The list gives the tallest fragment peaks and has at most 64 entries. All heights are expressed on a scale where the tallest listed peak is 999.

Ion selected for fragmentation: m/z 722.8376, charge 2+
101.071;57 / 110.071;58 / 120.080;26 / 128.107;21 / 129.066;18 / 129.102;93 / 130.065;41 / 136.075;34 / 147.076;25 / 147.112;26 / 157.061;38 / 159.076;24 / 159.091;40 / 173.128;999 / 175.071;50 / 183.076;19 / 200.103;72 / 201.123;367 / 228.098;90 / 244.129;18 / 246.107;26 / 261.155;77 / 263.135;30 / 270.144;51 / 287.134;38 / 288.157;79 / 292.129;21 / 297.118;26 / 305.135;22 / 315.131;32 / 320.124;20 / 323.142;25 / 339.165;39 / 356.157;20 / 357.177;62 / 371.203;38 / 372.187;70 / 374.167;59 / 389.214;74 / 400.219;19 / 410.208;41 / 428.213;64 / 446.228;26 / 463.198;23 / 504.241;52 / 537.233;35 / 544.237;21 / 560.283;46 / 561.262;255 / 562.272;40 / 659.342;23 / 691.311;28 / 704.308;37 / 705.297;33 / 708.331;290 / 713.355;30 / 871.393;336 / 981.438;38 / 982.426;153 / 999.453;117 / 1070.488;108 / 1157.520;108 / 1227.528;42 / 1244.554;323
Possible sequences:
#1 SISSAQYFGDQNK [99%]
Mass error: -1.6 ppm
Cleavages seen: 11 of 12
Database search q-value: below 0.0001
Ion assignments: 101.071 is imm. Q | 120.080 is imm. F | 129.102 is y1-H2O | 136.075 is imm. Y | 147.076 is int(SS-CO) | 147.112 is y1 | 157.061 is int(SS-H2O) | 159.076 is int(SA) | 173.128 is a2 | 175.071 is int(SS) | 200.103 is int(AQ) | 201.123 is b2 | 228.098 is int(SSA-H2O) | 244.129 is y2-NH3 | 246.107 is int(SSA) | 261.155 is y2 | 270.144 is b3-H2O | 287.134 is int(SAQ) | 288.157 is b3 | 292.129 is int(QY) | 320.124 is int(FGD) | 357.177 is b4-H2O | 371.203 is y3-H2O | 372.187 is y3-NH3 | 374.167 is int(SSAQ) | 389.214 is y3 | 428.213 is b5-H2O | 446.228 is b5 | 504.241 is y4 | 544.237 is y5-NH3 | 561.262 is y5 | 708.331 is y6 | 871.393 is y7 | 981.438 is y8-H2O | 982.426 is y8-NH3 | 999.453 is y8 | 1070.488 is y9 | 1157.520 is y10 | 1227.528 is y11-NH3 | 1244.554 is y11

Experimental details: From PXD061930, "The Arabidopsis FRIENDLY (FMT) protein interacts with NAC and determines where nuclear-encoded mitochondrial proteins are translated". This one is from Arabidopsis thaliana. The sample: material: seedlings; time: 8 days growth, 6 h biotin labelling; medium: liquid medium; extract: streptavidin-purified biotinylated proteins, on-bead trypsin digest. Proteolysis was carried out with trypsin. Data were collected on Q Exactive Plus.